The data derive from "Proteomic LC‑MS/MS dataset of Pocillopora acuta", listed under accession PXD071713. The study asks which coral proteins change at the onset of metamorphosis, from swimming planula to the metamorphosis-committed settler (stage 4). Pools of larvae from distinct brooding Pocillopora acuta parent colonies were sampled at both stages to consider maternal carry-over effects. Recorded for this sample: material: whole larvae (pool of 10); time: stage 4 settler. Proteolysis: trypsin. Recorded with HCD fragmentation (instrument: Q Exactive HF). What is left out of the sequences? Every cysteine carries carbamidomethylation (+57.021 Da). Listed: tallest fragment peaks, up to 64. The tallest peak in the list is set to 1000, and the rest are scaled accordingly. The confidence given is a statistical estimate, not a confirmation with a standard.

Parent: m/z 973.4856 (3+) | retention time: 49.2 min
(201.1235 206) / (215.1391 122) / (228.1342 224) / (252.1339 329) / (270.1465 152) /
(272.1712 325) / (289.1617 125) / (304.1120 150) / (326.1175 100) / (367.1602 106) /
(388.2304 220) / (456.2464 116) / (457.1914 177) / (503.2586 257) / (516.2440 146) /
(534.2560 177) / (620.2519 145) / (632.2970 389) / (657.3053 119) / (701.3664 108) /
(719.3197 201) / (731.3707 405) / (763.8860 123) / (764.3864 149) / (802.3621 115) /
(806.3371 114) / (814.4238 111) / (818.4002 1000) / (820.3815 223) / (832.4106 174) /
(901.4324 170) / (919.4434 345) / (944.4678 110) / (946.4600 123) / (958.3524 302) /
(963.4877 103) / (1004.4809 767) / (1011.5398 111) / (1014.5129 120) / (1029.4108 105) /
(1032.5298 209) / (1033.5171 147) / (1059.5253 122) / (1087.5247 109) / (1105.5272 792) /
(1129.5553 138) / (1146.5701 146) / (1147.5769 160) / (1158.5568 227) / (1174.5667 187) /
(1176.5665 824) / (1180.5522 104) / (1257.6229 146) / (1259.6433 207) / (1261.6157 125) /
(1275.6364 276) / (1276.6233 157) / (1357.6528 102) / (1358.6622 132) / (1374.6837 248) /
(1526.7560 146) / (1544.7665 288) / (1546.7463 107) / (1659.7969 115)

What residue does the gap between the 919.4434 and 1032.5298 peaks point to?
For a gap of 113.0864, the match is leucine or isoleucine (L/I), with residue mass 113.0841.

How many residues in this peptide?
26 amino acid residues.

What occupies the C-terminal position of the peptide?
The residue is arginine (R).

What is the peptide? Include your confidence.
LSPTEEYVLNLDPATVATWSVEDVNR, probability 99%

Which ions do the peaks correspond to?
ion	m/z
b2	201.1235
LN internal	228.1342
y4++	252.1339
PAT internal	270.1465
y2	289.1617
y3	388.2304
LNLD internal	456.2464
PTEE internal	457.1914
y4	503.2586
y5	632.2970
b6	657.3053
y6	731.3707
y14-H2O++	763.8860
y14-H2O++ iso1	764.3864
b7-H2O	802.3621
y7	818.4002
b7	820.3815
b8-H2O	901.4324
b8	919.4434
y8	1004.4809
b9-H2O	1014.5129
b9	1032.5298
y9-H2O	1087.5247
y9	1105.5272
b10	1146.5701
b10 iso1	1147.5769
y10-H2O	1158.5568
y10	1176.5665
y11-H2O	1257.6229
b11	1259.6433
y11	1275.6364
b12-NH3	1357.6528
y12-H2O	1358.6622
b12	1374.6837
y14-H2O	1526.7560
y14	1544.7665
y15	1659.7969

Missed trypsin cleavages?
None.

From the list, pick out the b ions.
b2, b6, b7, b8, b9, b10, b11 and b12.